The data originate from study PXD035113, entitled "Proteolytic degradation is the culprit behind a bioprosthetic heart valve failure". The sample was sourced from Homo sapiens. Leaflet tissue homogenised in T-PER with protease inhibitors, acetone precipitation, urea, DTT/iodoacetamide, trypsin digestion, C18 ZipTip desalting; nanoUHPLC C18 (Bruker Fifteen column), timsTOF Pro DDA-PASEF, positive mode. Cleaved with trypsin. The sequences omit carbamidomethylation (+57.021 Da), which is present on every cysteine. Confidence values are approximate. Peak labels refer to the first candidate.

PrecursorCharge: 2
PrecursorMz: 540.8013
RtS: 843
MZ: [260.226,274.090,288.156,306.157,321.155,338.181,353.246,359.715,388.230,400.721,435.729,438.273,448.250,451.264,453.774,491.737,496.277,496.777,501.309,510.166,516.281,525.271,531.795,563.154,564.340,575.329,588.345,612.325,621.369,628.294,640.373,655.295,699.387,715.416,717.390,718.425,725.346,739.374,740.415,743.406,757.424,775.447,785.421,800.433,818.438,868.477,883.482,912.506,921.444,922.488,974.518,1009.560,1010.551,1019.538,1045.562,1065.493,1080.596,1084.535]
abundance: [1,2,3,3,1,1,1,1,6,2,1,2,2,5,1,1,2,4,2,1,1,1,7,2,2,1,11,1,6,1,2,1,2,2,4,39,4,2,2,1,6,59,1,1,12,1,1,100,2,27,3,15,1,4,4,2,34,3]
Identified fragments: 338.181 y2 +YR, 451.264 y3 +I, 564.340 y4 +L, 621.369 y5 +G, 718.425 y6 +P, 359.715 y6++, 775.447 y7 +G, 388.230 y7++, 912.506 y8 +H, 1009.560 y9 +P, 306.157 b3 +APH, 743.406 b8, 321.155 y2-NH3, 448.250 y8-NH3++, 496.777 y9-NH3++, 612.325 b7-H2O, 531.795 precursor-H2O++, 1080.596 precursor
Plausible peptides: {"APHGPGLIYR": "very high"}
PTMs: none
Chemical formula: C50H77N15O12
Theoretical neutral mass: 1079.5876 Da
Mass error: +0.4 ppm
Intensity explained: 70%
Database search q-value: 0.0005
Protein: Alpha-2-HS-glycoprotein (AHSG, P02765)
Specificity: one end was not made by the enzyme
Order not shown by the fragments: Y9-R10